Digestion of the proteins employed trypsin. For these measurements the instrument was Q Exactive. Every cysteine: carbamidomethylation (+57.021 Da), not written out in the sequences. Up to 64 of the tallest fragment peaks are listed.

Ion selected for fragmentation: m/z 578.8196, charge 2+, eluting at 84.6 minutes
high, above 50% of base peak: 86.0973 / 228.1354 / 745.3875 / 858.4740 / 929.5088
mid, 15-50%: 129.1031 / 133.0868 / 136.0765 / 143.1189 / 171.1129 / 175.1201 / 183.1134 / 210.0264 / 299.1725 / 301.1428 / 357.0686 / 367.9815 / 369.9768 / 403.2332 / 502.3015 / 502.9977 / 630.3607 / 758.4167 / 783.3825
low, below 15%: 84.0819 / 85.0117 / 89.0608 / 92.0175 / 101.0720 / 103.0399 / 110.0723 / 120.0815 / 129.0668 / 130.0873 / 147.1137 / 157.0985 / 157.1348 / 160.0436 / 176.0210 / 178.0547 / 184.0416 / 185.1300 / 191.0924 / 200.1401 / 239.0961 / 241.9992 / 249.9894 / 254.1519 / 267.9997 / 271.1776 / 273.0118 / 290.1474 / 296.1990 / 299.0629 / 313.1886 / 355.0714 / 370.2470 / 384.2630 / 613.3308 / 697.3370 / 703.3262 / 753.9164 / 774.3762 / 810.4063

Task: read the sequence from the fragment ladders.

The 2+ precursor ion, m/z 578.8196, has neutral mass 1155.625 Da.

y series from the C-terminal end, starting value H2O + H+ (19.018):
y1 175.1201: +156.1023 = R
y2 290.1474: +115.0273 = D
y3 403.2332: +113.0858 = L/I
y4 502.3015: +99.0683 = V
y5 630.3607: +128.0592 = Q
y6 745.3875: +115.0268 = D
y7 858.4740: +113.0865 = L/I
y8 929.5088: +71.0348 = A
MH+ - last y ion: 227.12 = possibly A + R, or L/I + N, or Q + V

b series, N-terminal end first, starting from the mass of a proton (1.007):
b? 129.0668: +128.0595 = possibly Q, or A + G
b? 228.1354: +99.0686 = V
b? 299.1725: +71.0371 = A

What the steps support is [128.0595]VALDQVLDR; they leave the rest open. Each L may be isoleucine.

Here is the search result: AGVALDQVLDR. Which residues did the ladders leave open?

- AG: calculated 128.059, observed 128.0595
The whole peptide comes to 1155.625 Da, against 1155.625 measured.

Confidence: very high
Interpreted peaks: y1 (175.1201); y2 (290.1474); y3 (403.2332); y4 (502.3015); y5 (630.3607); y6 (745.3875); y7 (858.4740); y8 (929.5088); b2 (129.0668); b3 (228.1354); b4 (299.1725); y5-NH3 (613.3308); a2 (101.0720); a3 (200.1401); a4 (271.1776); GV-CO internal (129.1031); VA-CO internal (143.1189); GV internal (157.0985); AL-CO internal (157.1348); VA internal (171.1129); AL internal (185.1300); immonium L/I (86.0973)